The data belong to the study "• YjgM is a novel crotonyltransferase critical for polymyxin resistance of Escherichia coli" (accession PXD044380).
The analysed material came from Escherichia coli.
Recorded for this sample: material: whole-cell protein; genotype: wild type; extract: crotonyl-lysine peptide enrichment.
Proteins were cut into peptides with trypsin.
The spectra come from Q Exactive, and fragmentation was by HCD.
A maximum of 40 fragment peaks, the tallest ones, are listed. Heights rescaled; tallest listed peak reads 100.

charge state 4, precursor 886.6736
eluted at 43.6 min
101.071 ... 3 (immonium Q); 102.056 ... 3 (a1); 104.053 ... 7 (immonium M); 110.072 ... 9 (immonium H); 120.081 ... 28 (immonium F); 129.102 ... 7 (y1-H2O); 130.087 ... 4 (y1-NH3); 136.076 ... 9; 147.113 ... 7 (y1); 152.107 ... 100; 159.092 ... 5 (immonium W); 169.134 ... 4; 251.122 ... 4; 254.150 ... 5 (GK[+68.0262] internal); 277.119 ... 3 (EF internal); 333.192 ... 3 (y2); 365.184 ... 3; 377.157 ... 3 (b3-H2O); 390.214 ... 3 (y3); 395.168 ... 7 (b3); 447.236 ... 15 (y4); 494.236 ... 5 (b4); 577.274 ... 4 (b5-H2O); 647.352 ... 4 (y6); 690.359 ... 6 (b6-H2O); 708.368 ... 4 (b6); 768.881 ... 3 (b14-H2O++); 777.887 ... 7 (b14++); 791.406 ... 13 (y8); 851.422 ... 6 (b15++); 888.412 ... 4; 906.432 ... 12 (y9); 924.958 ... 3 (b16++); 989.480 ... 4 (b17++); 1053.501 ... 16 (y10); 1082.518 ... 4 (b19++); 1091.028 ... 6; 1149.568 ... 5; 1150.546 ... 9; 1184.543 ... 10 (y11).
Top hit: EQHVTIPAHQVNAEFFEEGK[+68.0262]MFDGSSIGGWK, probability 99%
Monoisotopic mass: 3542.6565 Da
Precursor mass error: +2.5 ppm
Intensity explained: 60%
Source protein: Glutamine synthetase (glnA, P0A9C7)
Protein positions: 29-59
Taxon: Escherichia coli
Order not shown by the fragments: E1-H3, T5-I6, P7-E14, E18-G19, G24-S25, S26-I27